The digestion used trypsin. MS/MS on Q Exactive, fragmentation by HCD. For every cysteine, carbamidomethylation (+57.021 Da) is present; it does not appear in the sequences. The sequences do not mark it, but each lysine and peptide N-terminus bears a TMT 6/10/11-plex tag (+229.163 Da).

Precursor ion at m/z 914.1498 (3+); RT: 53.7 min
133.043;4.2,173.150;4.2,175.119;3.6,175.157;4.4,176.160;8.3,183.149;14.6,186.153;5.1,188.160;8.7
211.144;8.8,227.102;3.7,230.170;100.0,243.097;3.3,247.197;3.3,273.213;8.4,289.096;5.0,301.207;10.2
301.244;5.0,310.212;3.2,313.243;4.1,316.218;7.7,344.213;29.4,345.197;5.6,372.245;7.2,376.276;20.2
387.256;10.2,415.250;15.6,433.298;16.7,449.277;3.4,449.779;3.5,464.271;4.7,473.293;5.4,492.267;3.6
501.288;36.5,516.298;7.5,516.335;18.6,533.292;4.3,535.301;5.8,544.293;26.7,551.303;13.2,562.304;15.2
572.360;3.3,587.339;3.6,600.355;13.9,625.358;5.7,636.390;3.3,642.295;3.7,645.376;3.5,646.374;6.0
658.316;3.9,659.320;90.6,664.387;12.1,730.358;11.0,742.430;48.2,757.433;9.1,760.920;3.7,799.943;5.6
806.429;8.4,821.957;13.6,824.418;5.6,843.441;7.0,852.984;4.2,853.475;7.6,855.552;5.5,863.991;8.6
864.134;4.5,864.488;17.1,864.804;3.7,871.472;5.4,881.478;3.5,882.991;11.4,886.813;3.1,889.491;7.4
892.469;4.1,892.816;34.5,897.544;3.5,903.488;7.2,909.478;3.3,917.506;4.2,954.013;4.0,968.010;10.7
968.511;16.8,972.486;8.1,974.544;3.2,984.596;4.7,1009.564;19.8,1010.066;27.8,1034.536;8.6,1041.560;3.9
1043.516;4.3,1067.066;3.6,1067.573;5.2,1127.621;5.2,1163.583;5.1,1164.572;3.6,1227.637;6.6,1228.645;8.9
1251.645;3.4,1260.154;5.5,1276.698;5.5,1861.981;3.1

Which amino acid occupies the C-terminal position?
Lysine, written K.

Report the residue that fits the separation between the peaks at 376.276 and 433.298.
The gap amounts to 57.022; the matching residue is glycine (G) at residue mass 57.021.

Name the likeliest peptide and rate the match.
NAEN[Deamidated]AIEALKEYEPEM[Oxidation]GK, fairly high, 90%; or NAEN[Deamidated]AIEALKEYEP[Oxidation]EMGK, very low, 5%
The doubt is over which residue is modified.

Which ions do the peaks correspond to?
376.276	y1+
433.298	y2+
806.429	y5+
1041.560	y14++
344.213	b1+
415.250	b2+
544.293	b3+
659.320	b4+
730.358	b5+
843.441	b6+
972.486	b7+
1043.516	b8+
757.433	b10++
821.957	b11++
903.488	b12++
968.010	b13++
516.335	y3-CH4SO+
645.376	y4-CH4SO+
742.430	y5-CH4SO+
871.472	y6-CH4SO+
1034.536	y7-CH4SO+
1163.583	y8-CH4SO+
1009.564	y14-CH4SO++
642.295	b4-NH3+
316.218	a1+
387.256	a2+
516.298	a3+
892.816	p-CH4SO+++
230.170	tag ion
968.511	b13++ M+1
1010.066	y14-CH4SO++ M+1